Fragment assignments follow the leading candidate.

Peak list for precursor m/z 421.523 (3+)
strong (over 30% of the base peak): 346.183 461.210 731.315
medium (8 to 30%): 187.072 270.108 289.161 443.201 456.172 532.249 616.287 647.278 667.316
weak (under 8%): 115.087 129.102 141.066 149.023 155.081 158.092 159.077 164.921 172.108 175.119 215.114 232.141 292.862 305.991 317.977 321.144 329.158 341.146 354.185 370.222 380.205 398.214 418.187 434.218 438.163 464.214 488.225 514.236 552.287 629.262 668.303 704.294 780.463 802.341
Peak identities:
mz,ion
175.119,y1
232.141,y2
289.161,y3
346.183,y4
461.210,y5
532.249,y6
647.278,y7
704.294,y8
616.287,b6
731.315,b7
802.341,b8
158.092,y1-NH3
215.114,y2-NH3
329.158,y4-NH3
443.201,y5-H2O
514.236,y6-H2O
629.262,y7-H2O
398.214,b4-CH4SO
552.287,b6-CH4SO
667.316,b7-CH4SO
141.066,GT-H2O internal
155.081,PG internal
159.077,GT internal
187.072,DA internal
270.108,PGD internal
341.146,PGDA internal
456.172,PGDAD internal
Candidate: M(ox)RGTPGDADGGGR
Reliability: very high
Calculated mass: 1261.5469 Da
Matched intensity: 89%
Bond coverage: 8 of 12
From protein: Interleukin-36 gamma (IL36G, Q9NZH8)
Residues: 1-13
Taxon: Homo sapiens

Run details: The sample was obtained from Homo sapiens. Digestion: trypsin. Fragmentation technique: HCD.